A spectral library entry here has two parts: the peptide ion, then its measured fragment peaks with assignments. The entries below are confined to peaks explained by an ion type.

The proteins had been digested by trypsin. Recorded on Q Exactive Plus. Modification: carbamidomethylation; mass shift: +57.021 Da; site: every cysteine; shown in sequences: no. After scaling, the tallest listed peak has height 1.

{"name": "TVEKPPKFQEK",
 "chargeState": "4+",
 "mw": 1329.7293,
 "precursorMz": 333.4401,
 "ms2": [[101.07, 0.069, "imm. Q"], [102.06, 0.056, "imm. E"], [120.08, 0.313, "imm. F"], [129.10, 1.000, "y1-H2O"], [130.09, 0.132, "y1-NH3"], [147.11, 0.194, "y1"], [173.13, 0.396, "a2"], [183.11, 0.036, "b2-H2O"], [195.11, 0.054, "PP internal"], [201.12, 0.124, "b2"], [226.16, 0.064, "KP internal"], [258.14, 0.111, "y2-H2O"], [276.16, 0.070, "y2"], [323.21, 0.074, "KPP internal"], [386.21, 0.035, "y3-H2O"], [387.19, 0.113, "y3-NH3"], [388.72, 0.200, "y6²⁺"], [437.25, 0.416, "y7²⁺"], [501.29, 0.047, "y8²⁺"], [551.28, 0.145, "y4"], [556.81, 0.035, "y9-H2O²⁺"], [679.38, 0.083, "y5"], [727.38, 0.044, "PPKFQE internal"], [776.43, 0.200, "y6"], [873.49, 0.177, "y7"]]}
Probability correct: 0.99

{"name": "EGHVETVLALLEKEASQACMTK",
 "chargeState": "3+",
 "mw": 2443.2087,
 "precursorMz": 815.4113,
 "ms2": [[110.07, 0.716, "imm. H"], [129.10, 1.000, "y1-H2O"], [147.11, 0.355, "y1"], [173.13, 0.412, "TV-CO internal"], [199.18, 0.481, "LL-CO internal"], [201.12, 0.310, "TV internal"], [227.18, 0.240, "LL internal"], [248.16, 0.285, "y2"], [306.12, 0.274, "b3-H2O"], [324.13, 0.983, "b3"], [423.20, 0.295, "b4"], [577.27, 0.251, "y10²⁺"], [734.35, 0.237, "b7-H2O"], [752.36, 0.211, "b7"], [753.39, 0.463, "y20³⁺"], [809.41, 0.852, "precursor-H2O³⁺"], [825.36, 0.341, "y7"], [847.44, 0.211, "b8-H2O"], [865.44, 0.278, "b8"], [896.39, 0.575, "y8"], [918.47, 0.279, "b9-H2O"], [936.49, 0.823, "b9"], [947.00, 0.205, "y17²⁺"], [1011.52, 0.601, "y18²⁺"], [1024.52, 0.197, "b19-H2O²⁺"], [1025.44, 0.710, "y9"], [1049.56, 0.299, "b10"], [1061.06, 0.462, "y19²⁺"], [1153.54, 0.366, "y10"], [1282.58, 0.336, "y11"], [1395.66, 0.214, "y12"]]}
Probability correct: 0.99

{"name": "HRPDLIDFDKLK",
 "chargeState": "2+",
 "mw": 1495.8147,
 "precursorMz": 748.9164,
 "ms2": [[110.07, 0.165, "imm. H"], [120.08, 0.092, "imm. F"], [129.10, 1.000, "y1-H2O"], [130.09, 0.120, "y1-NH3"], [147.11, 0.207, "y1"], [244.13, 0.140, "DK internal"], [260.20, 0.324, "y2"], [277.14, 0.333, "b2-NH3"], [294.17, 0.495, "b2"], [388.29, 0.305, "y3"], [424.23, 0.138, "b7²⁺"], [506.25, 0.359, "b4"], [555.27, 0.267, "b9²⁺"], [610.32, 0.105, "b10-H2O²⁺"], [650.39, 0.275, "y5"], [666.86, 0.437, "b11-H2O²⁺"], [675.86, 0.920, "b11²⁺"], [732.42, 0.178, "b6"], [739.91, 0.354, "precursor-H2O²⁺"], [847.44, 0.819, "b7"], [991.58, 0.142, "y8"], [994.51, 0.177, "b8"], [1109.54, 0.838, "b9"], [1203.67, 0.378, "y10"], [1237.63, 0.286, "b10"]]}
Probability correct: 0.99